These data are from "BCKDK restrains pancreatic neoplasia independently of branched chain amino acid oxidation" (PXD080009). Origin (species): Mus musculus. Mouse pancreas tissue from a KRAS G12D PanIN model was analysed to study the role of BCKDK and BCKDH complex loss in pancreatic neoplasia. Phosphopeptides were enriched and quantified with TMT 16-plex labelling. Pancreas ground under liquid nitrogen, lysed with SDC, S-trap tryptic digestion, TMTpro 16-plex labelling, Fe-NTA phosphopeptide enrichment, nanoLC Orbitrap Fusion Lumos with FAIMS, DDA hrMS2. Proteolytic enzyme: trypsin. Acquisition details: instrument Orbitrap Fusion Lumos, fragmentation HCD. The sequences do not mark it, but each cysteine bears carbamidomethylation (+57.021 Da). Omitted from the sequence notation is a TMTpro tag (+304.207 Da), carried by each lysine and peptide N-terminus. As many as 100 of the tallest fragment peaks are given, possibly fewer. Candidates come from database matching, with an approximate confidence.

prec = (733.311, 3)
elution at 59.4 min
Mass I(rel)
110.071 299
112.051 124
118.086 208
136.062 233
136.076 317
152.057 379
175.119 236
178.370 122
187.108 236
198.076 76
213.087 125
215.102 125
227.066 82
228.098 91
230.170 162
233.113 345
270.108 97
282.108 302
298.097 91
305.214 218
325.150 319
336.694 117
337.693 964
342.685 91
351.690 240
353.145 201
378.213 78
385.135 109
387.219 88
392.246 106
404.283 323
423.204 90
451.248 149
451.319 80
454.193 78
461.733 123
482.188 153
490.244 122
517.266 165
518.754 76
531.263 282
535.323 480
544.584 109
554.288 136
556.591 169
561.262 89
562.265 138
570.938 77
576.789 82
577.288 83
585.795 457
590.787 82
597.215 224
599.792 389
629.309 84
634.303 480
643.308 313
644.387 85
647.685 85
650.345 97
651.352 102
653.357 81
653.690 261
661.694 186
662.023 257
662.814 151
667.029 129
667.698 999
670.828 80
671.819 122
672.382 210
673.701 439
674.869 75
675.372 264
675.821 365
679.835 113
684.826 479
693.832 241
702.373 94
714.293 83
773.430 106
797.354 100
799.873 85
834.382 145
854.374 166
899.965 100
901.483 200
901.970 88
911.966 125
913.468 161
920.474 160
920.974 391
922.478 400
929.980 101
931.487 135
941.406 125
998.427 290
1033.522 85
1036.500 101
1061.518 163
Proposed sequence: VMHTQCHSTPDS(ph)AEDV
Confidence: favoured
Next best: VMHTQCHST(ph)PDSAEDV, outside chance; VMHTQCHS(ph)TPDSAEDV, outside chance
Localization is not certain.
Assignments under the best match:
imm H	110.07
y1	118.09
y2-H2O	215.10
y2	233.11
intact tag	305.21
b3(2+)	336.69
b4-H2O(2+)	378.21
b4(2+)	387.22
b1	404.28
b5(2+)	451.25
b6(2+)	531.26
b2	535.32
b7-H2O(2+)	590.79
b7(2+)	599.79
b8-H2O(2+)	634.30
b8(2+)	643.31
a3	644.39
b3	672.38
b9-H2O(2+)	684.83
b9(2+)	693.83
y7-H3PO4	714.29
b4	773.43
b11(2+)	799.87
b12-H3PO4(2+)	834.38
b5	901.48
a6	1033.52
b6	1061.52